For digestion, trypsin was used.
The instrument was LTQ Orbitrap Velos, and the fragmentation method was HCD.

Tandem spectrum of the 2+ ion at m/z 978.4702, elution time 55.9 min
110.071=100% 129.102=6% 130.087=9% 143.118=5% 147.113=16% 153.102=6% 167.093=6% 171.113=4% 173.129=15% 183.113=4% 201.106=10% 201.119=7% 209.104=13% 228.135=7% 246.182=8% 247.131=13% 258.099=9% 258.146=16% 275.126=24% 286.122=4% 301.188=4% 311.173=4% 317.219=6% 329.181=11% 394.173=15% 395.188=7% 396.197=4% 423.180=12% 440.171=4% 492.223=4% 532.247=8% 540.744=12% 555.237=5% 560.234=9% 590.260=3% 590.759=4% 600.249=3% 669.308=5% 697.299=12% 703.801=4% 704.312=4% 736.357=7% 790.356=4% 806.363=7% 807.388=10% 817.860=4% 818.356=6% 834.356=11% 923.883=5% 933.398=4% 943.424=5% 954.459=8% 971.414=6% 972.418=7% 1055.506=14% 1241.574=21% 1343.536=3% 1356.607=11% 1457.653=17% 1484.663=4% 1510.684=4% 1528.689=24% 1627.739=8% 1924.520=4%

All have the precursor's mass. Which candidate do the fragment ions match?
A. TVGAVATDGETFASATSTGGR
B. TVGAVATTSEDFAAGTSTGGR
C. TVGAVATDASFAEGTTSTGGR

A, peptide TVGAVATDGETFASATSTGGR. Number of matched b and y ions: 12 for A, 7 for B and 9 for C.

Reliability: near certain, 99%
Fragment ions: 736.357 y8+ | 807.388 y9+ +A | 954.459 y10+ +F | 1055.506 y11+ +T | 1241.574 y13+ +GE | 1356.607 y14+ +D | 1457.653 y15+ +T | 1528.689 y16+ +A | 1627.739 y17+ +V | 201.119 b2+ +TV | 258.146 b3+ +G | 329.181 b4+ +A | 790.356 y9-NH3+ | 1510.684 y16-H2O+ | 183.113 b2-H2O+ | 311.173 b4-H2O+ | 173.129 a2+ | 301.188 a4+ | 228.135 VGA internal